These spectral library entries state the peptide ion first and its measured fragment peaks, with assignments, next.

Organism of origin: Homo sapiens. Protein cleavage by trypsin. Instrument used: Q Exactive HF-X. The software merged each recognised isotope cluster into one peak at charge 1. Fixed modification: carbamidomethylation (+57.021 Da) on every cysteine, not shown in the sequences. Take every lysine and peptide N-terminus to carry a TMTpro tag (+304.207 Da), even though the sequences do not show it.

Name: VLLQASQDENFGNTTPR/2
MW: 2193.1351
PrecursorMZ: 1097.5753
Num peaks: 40
175.119 10 y1
230.171 16
255.145 17 y2-NH3
272.172 16 y2
305.214 28 tag ion
373.219 6 y3
376.288 41 a1
404.283 100 b1
451.320 14
517.368 67 b2
576.367 8
630.452 35 b3
645.331 8 y6
647.478 6
689.452 8
758.511 30 b4
792.400 7 y7
802.536 8
829.550 14 b5
906.442 20 y8
1035.486 66 y9
1150.513 11 y10
1159.665 7 b8
1278.570 8 y11
1365.605 25 y12
1436.642 38 y13
1547.691 7
1548.679 12
1564.699 21 y14
1677.786 31 y15
1790.869 43 y16
1989.982 9
1994.000 6
2016.987 13
2021.011 17
2034.012 65
2039.028 97
2150.118 7
2177.122 12
2194.146 60 precursor
ID confidence: 0.99

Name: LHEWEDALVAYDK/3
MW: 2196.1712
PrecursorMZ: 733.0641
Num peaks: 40
110.072 14 immonium H
120.081 11
136.076 7 immonium Y
159.092 11 immonium W
175.119 5
207.113 2
230.170 7
233.180 3
298.119 3
305.214 7 tag ion
323.225 7
388.288 3
390.304 3 a1
418.299 11 b1
421.746 4
422.247 4
431.156 3 internal WED
451.320 25 y1
527.364 4 a2
538.400 3
541.408 4
555.358 19 b2
566.348 14 y2
656.405 5 a3
684.401 34 b3
729.411 14 y3
800.449 17 y4
870.480 16 b4
899.518 7 y5
999.522 18 b5
1096.538 6 b6-H2O
1114.550 100 b6
1157.592 6 a7
1167.576 4 b7-H2O
1185.587 58 b7
1298.671 4 b8
1304.768 7
1309.785 9
1465.802 3
1465.907 15
ID confidence: 0.99